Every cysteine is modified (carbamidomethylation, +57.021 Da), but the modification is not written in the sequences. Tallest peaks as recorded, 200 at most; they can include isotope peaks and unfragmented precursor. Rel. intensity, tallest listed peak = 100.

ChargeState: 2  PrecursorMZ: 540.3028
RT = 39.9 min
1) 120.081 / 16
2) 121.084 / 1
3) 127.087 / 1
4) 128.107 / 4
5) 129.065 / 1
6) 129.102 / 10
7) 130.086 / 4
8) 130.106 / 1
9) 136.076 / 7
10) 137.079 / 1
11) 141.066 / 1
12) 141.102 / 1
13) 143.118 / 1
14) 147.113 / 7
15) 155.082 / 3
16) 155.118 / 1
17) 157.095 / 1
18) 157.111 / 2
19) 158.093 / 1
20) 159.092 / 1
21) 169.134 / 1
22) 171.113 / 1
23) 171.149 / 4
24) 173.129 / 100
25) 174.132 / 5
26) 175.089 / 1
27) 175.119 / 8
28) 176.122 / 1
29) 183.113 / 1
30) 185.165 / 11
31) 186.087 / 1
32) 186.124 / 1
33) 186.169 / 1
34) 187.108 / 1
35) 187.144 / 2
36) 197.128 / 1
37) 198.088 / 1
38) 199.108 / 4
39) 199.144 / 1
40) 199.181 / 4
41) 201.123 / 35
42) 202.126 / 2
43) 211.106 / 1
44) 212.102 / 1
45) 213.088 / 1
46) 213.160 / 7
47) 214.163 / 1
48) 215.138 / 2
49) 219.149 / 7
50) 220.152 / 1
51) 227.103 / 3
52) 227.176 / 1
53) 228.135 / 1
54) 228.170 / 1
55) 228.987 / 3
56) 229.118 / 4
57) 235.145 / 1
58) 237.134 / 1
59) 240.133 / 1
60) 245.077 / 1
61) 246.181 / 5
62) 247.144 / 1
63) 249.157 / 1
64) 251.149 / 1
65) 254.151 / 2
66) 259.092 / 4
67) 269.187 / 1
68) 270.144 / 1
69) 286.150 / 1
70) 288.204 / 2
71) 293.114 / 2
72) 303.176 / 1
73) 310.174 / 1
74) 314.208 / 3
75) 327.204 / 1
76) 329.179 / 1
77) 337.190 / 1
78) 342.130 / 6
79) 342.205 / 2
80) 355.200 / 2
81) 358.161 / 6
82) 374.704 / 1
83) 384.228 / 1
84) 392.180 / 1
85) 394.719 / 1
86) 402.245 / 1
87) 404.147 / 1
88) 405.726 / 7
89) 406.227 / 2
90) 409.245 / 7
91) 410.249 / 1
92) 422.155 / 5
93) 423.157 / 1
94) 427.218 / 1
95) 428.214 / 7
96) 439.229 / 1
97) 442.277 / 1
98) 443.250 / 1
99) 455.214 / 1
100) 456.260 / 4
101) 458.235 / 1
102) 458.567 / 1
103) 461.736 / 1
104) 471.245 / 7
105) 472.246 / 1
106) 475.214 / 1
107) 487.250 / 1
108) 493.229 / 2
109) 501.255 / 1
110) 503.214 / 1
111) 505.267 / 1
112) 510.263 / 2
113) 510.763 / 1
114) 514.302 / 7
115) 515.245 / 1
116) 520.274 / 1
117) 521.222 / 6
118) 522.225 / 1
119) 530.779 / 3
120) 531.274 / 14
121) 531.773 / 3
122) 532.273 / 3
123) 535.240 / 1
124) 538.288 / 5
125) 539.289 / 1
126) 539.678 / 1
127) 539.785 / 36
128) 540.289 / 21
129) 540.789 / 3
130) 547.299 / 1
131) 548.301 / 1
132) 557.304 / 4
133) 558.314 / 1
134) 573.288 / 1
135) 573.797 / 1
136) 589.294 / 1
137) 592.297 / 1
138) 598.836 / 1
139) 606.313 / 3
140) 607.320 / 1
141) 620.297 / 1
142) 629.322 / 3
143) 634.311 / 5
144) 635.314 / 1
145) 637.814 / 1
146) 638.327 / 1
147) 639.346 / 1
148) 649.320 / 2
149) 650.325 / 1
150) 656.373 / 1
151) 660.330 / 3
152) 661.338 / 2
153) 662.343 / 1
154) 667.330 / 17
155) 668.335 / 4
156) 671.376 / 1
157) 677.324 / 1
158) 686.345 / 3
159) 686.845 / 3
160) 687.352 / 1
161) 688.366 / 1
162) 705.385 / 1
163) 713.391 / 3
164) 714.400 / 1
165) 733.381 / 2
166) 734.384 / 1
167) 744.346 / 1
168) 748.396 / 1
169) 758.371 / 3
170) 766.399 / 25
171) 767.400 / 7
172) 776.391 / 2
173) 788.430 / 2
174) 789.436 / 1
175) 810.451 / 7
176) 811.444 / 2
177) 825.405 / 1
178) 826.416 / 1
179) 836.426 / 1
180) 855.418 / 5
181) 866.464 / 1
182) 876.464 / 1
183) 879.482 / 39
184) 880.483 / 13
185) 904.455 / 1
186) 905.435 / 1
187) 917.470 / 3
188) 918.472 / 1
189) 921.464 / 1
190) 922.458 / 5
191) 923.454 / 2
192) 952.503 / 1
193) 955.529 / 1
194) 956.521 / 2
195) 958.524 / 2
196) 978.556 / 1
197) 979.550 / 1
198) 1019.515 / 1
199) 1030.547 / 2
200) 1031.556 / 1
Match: TVIVEEYVK (high, 99%)
Elemental formula: C50H82N10O16; Calculated monoisotopic mass: 1078.5910 Da
Fragment assignments: 173.13 a2, 879.48 y7, 201.12 b2, 766.40 y6, 667.33 y5, 880.48 y7 isotope, 185.17 internal VI-CO, 129.10 y1-H2O, 767.40 y6 isotope, 409.25 y3, 136.08 Imm-Y, 471.25 internal IVEE, 213.16 internal VI, 147.11 y1, 521.22 internal VEEY, 358.16 internal VEE, 538.29 y4, 422.16 internal EEY, 246.18 y2, 174.13 a2 isotope, 229.12 internal VE, 668.34 y5 isotope, 130.09 y1-NH3, 259.09 internal EE, 314.21 b3, 342.21 internal IVE, 293.11 internal EY, 202.13 b2 isotope, 649.32 y5-H2O, 520.27 y4-H2O, 539.29 y4 isotope, 472.25 internal IVEE isotope, 410.25 y3 isotope, 404.15 internal EEY-H2O, 978.56 y8, 183.11 b2-H2O, 522.23 internal VEEY isotope, 392.18 internal EYV, 228.17 y2-H2O, 186.17 internal VI-CO isotope, 214.16 internal VI isotope, 423.16 internal EEY isotope, 650.33 y5-H2O isotope, 130.11 y1-H2O isotope, 211.11 internal VE-H2O, 137.08 Imm-Y isotope

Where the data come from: Recorded for this sample: organism: Metallosphaera javensis; material: whole cells; treatment: none (host monoculture). The protease here was trypsin. MS instrument: Orbitrap Exploris 480 | fragmentation: HCD.